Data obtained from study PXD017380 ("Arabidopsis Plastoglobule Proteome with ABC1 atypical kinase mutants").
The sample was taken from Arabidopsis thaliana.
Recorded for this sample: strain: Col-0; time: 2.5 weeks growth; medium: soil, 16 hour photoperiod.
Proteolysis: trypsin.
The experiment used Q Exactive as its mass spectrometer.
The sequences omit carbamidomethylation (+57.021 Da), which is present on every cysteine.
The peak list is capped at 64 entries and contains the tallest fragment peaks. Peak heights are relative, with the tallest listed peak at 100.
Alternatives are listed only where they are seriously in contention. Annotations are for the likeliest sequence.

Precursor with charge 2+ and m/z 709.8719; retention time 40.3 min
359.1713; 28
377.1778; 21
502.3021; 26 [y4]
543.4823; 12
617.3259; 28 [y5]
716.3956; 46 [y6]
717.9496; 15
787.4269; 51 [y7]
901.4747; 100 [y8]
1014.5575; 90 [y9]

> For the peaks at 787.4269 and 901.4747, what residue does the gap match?
It works out to 114.0478, which fits asparagine (N) (residue mass 114.0429).

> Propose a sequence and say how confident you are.
EAGFLNAVDEVVR - very strong, 99%

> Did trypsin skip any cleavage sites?
None were missed.

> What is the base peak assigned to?
At m/z 901.4747: y8, corresponding to the last 8 residues (NAVDEVVR), charge 1+.

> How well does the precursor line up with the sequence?
+6.4 ppm, based on a calculated m/z of 709.8673.